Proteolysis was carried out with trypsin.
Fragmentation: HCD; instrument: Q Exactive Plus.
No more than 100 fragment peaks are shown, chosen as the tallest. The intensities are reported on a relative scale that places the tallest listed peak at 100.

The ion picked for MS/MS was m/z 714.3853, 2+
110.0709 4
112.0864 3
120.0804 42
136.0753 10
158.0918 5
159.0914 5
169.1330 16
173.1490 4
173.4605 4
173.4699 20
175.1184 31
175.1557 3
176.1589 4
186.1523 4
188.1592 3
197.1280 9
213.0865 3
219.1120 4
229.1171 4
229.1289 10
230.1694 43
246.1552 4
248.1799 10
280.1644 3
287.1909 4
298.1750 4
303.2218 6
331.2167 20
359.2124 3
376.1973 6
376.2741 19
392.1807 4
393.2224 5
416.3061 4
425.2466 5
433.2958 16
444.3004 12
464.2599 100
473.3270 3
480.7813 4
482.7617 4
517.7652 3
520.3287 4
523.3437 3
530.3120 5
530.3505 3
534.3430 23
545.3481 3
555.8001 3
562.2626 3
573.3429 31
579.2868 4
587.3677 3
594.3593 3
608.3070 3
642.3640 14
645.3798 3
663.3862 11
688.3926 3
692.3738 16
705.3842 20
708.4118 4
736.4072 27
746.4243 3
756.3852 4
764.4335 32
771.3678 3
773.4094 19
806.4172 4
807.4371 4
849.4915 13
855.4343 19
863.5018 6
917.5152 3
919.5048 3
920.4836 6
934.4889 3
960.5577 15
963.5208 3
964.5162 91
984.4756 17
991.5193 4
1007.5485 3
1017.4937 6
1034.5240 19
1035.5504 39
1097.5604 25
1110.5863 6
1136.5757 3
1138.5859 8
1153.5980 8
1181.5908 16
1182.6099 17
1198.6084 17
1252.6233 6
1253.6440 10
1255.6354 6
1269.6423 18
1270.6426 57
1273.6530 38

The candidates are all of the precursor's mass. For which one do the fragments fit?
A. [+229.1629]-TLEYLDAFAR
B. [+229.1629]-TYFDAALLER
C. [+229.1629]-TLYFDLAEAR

Best fit: A
Matches (b and y ions) = 16 for A, 6 for B and 9 for C.

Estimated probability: 99%
Ions assigned: 464.26 = y4; 964.52 = b6; 230.17 = whole tag; 120.08 = immonium F; 1035.55 = b7; 175.12 = y1; 573.34 = b3; 736.41 = b4; 1097.56 = y9; 705.38 = precursor-H2O^2; 331.22 = b1; 855.43 = y7; 984.48 = y8; 692.37 = y6; 849.49 = b5; 444.30 = b2; 229.13 = y2-NH3; 136.08 = immonium Y; 303.22 = a1; 376.20 = y3-NH3; 393.22 = y3; 158.09 = y1-NH3; 579.29 = y5; 708.41 = a4; 416.31 = a2; 229.12 = internal-LD; 219.11 = internal-AF; 392.18 = internal-YLD; 246.16 = y2; 562.26 = y5-NH3; 545.35 = a3; 112.09 = immonium R-NH3